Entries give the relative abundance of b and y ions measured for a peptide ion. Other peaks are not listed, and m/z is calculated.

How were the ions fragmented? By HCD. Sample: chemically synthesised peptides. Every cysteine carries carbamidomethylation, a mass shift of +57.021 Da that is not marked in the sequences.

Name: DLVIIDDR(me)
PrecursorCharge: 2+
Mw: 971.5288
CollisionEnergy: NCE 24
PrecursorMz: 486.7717
peak_mz: [189.135, 229.118, 304.162, 323.182, 328.187, 372.716, 419.188, 441.271, 532.273, 554.355, 645.357, 744.425]
RelativeIntensity: [40, 679, 120, 30, 450, 80, 150, 90, 609, 10, 999, 420]
annotation: ["y1", "b2", "y2", "y5(2+)", "b3", "y6(2+)", "y3", "b4", "y4", "b5", "y5", "y6"]

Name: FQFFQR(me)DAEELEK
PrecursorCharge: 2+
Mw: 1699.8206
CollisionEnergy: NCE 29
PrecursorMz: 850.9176
peak_mz: [147.113, 276.134, 276.155, 389.239, 423.203, 518.282, 592.280, 639.820, 656.801, 713.354, 777.383, 777.865, 833.389, 983.473, 1054.510, 1131.564, 1183.553, 1278.632, 1312.596, 1425.680, 1554.722]
RelativeIntensity: [529, 270, 420, 380, 100, 350, 140, 90, 549, 310, 80, 120, 390, 250, 100, 110, 450, 90, 839, 999, 789]
annotation: ["y1", "b2", "y2", "y3", "b3", "y4", "b9(2+)", "y10(2+)", "b10(2+)", "y11(2+)", "y12(2+)", "b12(2+)", "y7", "b7", "b8", "y9", "b9", "y10", "b10", "b11", "b12"]

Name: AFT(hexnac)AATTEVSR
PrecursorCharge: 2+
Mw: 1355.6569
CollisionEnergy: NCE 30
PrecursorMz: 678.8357
peak_mz: [175.119, 219.113, 262.151, 361.219, 490.262, 591.310, 692.357, 763.394, 834.432]
RelativeIntensity: [200, 450, 90, 120, 90, 250, 949, 999, 909]
annotation: ["y1", "b2", "y2", "y3", "y4", "y5", "y6", "y7", "y8"]

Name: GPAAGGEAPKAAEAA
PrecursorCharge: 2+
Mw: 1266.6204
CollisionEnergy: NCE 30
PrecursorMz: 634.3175
peak_mz: [155.081, 161.092, 226.119, 297.156, 354.177, 361.172, 411.199, 418.717, 432.209, 454.235, 489.754, 540.241, 554.275, 560.304, 589.794, 605.807, 611.278, 657.357, 708.331, 728.394, 836.426, 857.436, 907.463, 914.458, 971.479, 978.500, 1042.516, 1107.543, 1113.553, 1178.580]
RelativeIntensity: [519, 200, 999, 559, 190, 20, 80, 20, 10, 50, 30, 180, 310, 40, 220, 110, 270, 609, 20, 300, 50, 100, 90, 320, 949, 20, 420, 140, 210, 20]
annotation: ["b2", "y2", "b3", "b4", "b5", "y4", "b6", "b10(2+)", "y5", "b11(2+)", "b12(2+)", "b7", "b13(2+)", "y6", "b14(2+)", "y14(2+)", "b8", "y7", "b9", "y8", "b10", "y9", "b11", "y10", "y11", "b12", "y12", "b13", "y13", "b14"]

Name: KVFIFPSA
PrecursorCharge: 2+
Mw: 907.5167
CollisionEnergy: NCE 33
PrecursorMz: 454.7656
peak_mz: [177.087, 228.171, 274.140, 375.239, 421.208, 488.323, 635.392, 732.444, 819.476]
RelativeIntensity: [230, 60, 939, 180, 200, 509, 999, 20, 30]
annotation: ["y2", "b2", "y3", "b3", "y4", "b4", "b5", "b6", "b7"]

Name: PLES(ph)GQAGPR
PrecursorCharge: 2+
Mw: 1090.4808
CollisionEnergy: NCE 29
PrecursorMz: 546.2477
peak_mz: [175.119, 211.144, 272.172, 329.193, 340.187, 400.230, 528.289, 585.310, 752.309, 881.351, 917.376, 994.435]
RelativeIntensity: [659, 999, 150, 340, 390, 420, 120, 629, 559, 370, 120, 480]
annotation: ["y1", "b2", "y2", "y3", "b3", "y4", "y5", "y6", "y7", "y8", "b9", "y9"]

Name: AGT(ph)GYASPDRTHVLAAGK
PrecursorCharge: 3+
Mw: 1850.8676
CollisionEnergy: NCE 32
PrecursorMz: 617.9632
peak_mz: [129.066, 147.113, 204.134, 275.171, 310.080, 346.208, 459.293, 476.788, 558.361, 582.828, 626.344, 661.862, 743.394, 771.905, 789.359]
RelativeIntensity: [70, 150, 180, 210, 80, 170, 120, 90, 50, 410, 609, 999, 500, 569, 70]
annotation: ["b2", "y1", "y2", "y3", "b3", "y4", "y5", "y9(2+)", "y6", "y11(2+)", "y12(2+)", "y13(2+)", "y14(2+)", "y15(2+)", "b15(2+)"]

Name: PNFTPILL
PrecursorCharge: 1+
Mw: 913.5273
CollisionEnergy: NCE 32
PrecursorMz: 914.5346
peak_mz: [212.103, 245.186, 359.171, 455.323, 460.219, 556.370, 557.272, 670.356, 783.440]
RelativeIntensity: [769, 300, 999, 819, 809, 110, 190, 340, 160]
annotation: ["b2", "y2", "b3", "y4", "b4", "y5", "b5", "b6", "b7"]

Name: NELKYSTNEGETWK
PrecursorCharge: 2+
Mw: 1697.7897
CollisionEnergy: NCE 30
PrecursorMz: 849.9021
peak_mz: [244.093, 357.177, 434.240, 485.272, 620.304, 633.286, 648.335, 671.817, 728.359, 735.367, 749.346, 836.415, 863.389, 950.458, 964.437, 1051.469, 1079.500, 1136.522, 1214.532, 1265.564, 1342.627, 1455.711]
RelativeIntensity: [999, 569, 230, 60, 150, 30, 240, 140, 250, 80, 50, 50, 60, 40, 110, 370, 50, 50, 659, 240, 260, 80]
annotation: ["b2", "b3", "y3", "b4", "y5", "b11(2+)", "b5", "y11(2+)", "y12(2+)", "b6", "y6", "b7", "y7", "b8", "y8", "y9", "b9", "b10", "y10", "b11", "y11", "y12"]

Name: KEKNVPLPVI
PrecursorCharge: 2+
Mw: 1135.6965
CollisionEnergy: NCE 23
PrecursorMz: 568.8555
peak_mz: [132.102, 231.170, 258.145, 328.223, 348.706, 386.240, 405.248, 441.307, 453.774, 500.283, 503.308, 538.360, 599.351, 637.428, 696.404, 809.488, 879.566, 1005.609, 1008.609]
RelativeIntensity: [50, 30, 20, 639, 20, 20, 60, 30, 350, 20, 999, 140, 200, 20, 80, 839, 30, 60, 90]
annotation: ["y1", "y2", "b2", "y3", "b6(2+)", "b3", "b7(2+)", "y4", "b8(2+)", "b4", "b9(2+)", "y5", "b5", "y6", "b6", "b7", "y8", "b9", "y9"]

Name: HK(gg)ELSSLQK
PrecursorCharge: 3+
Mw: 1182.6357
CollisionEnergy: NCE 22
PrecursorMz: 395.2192
peak_mz: [147.113, 190.606, 194.631, 238.147, 255.127, 275.171, 281.663, 311.669, 338.205, 355.185, 380.204, 388.255, 398.701, 455.243, 475.287, 509.247, 519.272, 523.796, 562.320, 622.331, 675.404, 709.363, 796.395, 804.446, 909.479]
RelativeIntensity: [110, 20, 20, 60, 100, 130, 170, 250, 50, 230, 60, 240, 50, 30, 749, 90, 20, 30, 999, 150, 90, 50, 40, 70, 30]
annotation: ["y1", "b2(2+)", "y3(2+)", "y4(2+)", "b3(2+)", "y2", "y5(2+)", "b4(2+)", "y6(2+)", "b5(2+)", "b2", "y3", "b6(2+)", "b7(2+)", "y4", "b3", "b8(2+)", "y8(2+)", "y5", "b4", "y6", "b5", "b6", "y7", "b7"]